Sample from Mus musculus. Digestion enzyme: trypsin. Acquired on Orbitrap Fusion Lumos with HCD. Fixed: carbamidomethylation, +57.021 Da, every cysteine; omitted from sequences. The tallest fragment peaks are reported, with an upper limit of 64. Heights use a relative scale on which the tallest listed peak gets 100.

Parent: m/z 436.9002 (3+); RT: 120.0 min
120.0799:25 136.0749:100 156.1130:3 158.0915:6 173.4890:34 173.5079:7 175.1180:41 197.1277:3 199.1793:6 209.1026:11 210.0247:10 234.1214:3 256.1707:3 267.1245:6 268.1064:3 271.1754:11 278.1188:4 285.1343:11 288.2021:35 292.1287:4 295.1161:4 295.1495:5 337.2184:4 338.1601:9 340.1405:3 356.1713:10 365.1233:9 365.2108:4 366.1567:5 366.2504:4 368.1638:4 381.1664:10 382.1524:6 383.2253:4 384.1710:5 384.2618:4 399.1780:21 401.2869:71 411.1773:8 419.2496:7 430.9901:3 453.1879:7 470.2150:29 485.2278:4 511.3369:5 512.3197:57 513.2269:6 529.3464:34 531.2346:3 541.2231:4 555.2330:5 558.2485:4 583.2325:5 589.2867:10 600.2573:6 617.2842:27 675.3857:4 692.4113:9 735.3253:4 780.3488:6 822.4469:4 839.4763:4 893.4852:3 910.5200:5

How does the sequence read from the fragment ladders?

The precursor at m/z 436.9002, charge 3+, has a neutral mass of 1307.679 Da.

y ladder (C-terminus first), start = water + proton (19.018):
y1 175.1180: +156.1002 = R
y2 288.2021: +113.0841 = L/I
y3 401.2869: +113.0848 = L/I
y4 529.3464: +128.0595 = Q
y5 692.4113: +163.0649 = Y
y6 839.4763: +147.0650 = F
y7 910.5200: +71.0437 = A
Delta (MH+ - last y): 398.17 = a gap, not read here

b ladder from the N-terminus, baseline proton = 1.007:
b(n) 399.1780: +398.1707 = a gap, not read here
b(n) 470.2150: +71.0370 = A
b(n) 617.2842: +147.0692 = F
b(n) 780.3488: +163.0646 = Y

Result: [398.1707]AFYQLLR, incomplete where a mass is shown. L = Leu or Ile.

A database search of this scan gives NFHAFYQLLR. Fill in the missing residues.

398.1707 = NFH (calculated 398.170)
Whole peptide: calculated 1307.677 Da, measured 1307.679.

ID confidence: 99%
What each peak is: y(1) = 175.1180, y(2) = 288.2021, y(3) = 401.2869, y(4) = 529.3464, y(5) = 692.4113, y(6) = 839.4763, y(7) = 910.5200, b(3) = 399.1780, b(4) = 470.2150, b(5) = 617.2842, b(6) = 780.3488, y(1)-17 = 158.0915, y(2)-17 = 271.1754, y(3)-17 = 384.2618, y(4)-18 = 511.3369, y(4)-17 = 512.3197, y(5)-17 = 675.3857, y(6)-17 = 822.4469, y(7)-17 = 893.4852, b(3)-18 = 381.1664, b(3)-17 = 382.1524, b(4)-17 = 453.1879, b(5)-17 = 600.2573, a(2) = 234.1214, a(5) = 589.2867, int HA = 209.1026, int FH = 285.1343, int YQ = 292.1287, int FHA = 356.1713, imm. F = 120.0799, imm. Y = 136.0749